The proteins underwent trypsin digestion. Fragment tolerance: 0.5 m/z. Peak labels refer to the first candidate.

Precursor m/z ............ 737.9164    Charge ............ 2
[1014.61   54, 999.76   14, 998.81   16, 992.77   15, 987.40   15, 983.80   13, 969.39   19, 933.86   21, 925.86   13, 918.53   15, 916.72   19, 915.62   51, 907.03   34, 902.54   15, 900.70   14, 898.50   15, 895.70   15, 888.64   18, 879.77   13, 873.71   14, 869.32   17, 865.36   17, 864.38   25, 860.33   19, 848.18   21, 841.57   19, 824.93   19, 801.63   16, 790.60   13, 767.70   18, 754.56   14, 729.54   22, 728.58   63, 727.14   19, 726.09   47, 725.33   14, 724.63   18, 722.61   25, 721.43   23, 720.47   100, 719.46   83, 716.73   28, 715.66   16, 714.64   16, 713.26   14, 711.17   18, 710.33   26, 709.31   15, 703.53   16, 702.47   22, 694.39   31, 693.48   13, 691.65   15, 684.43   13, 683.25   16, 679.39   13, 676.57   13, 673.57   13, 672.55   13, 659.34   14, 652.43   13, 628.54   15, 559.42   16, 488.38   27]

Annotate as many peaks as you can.
- 488.38: y4
- 559.42: y5
- 672.55: y6
- 801.63: y7
- 915.62: y8
- 1014.61: y9
- 898.50: b8-H2O or y8-NH3
- 728.58: precursor-H2O^2
- 916.72: y8 isotope

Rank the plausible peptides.
EFAIVNELASLLR
Est. probability: 0.99
Runners-up: none

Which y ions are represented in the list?
y4, y5, y6, y7, y8 and y9.

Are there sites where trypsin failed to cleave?
None were missed.

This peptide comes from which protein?
Serine/threonine-protein kinase 11-interacting protein (A0A8W8N877), residues 24 to 36; it is shared, with other genes numbering 1.

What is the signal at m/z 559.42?
The peak at m/z 559.42 is assigned to y5, which represents the last 5 residues (ASLLR), charge 1+.